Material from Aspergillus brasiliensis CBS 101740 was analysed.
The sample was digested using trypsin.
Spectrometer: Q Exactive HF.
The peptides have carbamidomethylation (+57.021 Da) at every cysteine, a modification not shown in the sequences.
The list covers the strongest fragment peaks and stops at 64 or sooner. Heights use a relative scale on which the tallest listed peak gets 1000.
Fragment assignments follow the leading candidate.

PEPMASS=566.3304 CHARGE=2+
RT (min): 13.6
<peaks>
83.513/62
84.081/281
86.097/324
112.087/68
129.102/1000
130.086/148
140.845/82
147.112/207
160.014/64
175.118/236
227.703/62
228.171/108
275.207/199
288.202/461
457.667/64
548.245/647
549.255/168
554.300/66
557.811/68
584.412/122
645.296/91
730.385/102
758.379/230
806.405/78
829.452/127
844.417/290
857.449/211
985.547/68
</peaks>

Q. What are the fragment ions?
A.
147.112	y1 +K
275.207	y2 +K
584.412	y5 +PIV
548.245	b4
645.296	b5 +P
758.379	b6 +I
857.449	b7 +V
985.547	b8 +K
129.102	y1-H2O
130.086	y1-NH3
730.385	a6
829.452	a7
557.811	parent-NH3²⁺
228.171	int. VK
84.081	imm. K-NH3
86.097	imm. L/I
112.087	imm. R-NH3

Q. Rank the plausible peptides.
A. RFEDPIVKK
Match confidence: confident